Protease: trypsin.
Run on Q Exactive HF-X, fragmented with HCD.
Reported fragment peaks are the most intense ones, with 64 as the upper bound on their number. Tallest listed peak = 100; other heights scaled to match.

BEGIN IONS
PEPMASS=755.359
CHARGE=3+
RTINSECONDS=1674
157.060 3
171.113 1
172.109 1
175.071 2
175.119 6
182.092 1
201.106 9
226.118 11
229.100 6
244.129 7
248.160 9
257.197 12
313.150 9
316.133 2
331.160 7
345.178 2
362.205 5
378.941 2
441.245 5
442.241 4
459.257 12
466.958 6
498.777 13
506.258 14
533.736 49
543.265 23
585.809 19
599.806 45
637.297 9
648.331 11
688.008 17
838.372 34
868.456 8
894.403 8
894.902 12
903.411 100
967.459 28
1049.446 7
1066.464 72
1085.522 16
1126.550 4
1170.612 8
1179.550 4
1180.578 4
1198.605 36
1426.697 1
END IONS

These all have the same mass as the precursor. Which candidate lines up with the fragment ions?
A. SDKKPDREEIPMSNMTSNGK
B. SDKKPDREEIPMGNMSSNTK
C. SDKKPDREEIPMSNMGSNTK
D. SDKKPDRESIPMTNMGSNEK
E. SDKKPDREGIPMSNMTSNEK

Candidate C: SDKKPDREEIPMSNMGSNTK.

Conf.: firm
Fragment ions: a2 = 175.071 | internal PM-CO = 201.106 | internal PM = 229.100 | internal DK = 244.129 | y2 = 248.160 | internal KK = 257.197 | b3-H2O = 313.150 | internal PMS = 316.133 | b3 = 331.160 | y3-NH3 = 345.178 | y3 = 362.205 | b4-H2O = 441.245 | b4 = 459.257 | y5 = 506.258 | y10++ = 533.736 | b9++ = 543.265 | b10++ = 599.806 | y6 = 637.297 | b11++ = 648.331 | y18+++ = 688.008 | y8 = 838.372 | y16-H2O++ = 894.403 | y16-NH3++ = 894.902 | y16++ = 903.411 | y17++ = 967.459 | y10-NH3 = 1049.446 | y10 = 1066.464 | b9 = 1085.522 | a10 = 1170.612 | y11 = 1179.550 | b10 = 1198.605 | b12 = 1426.697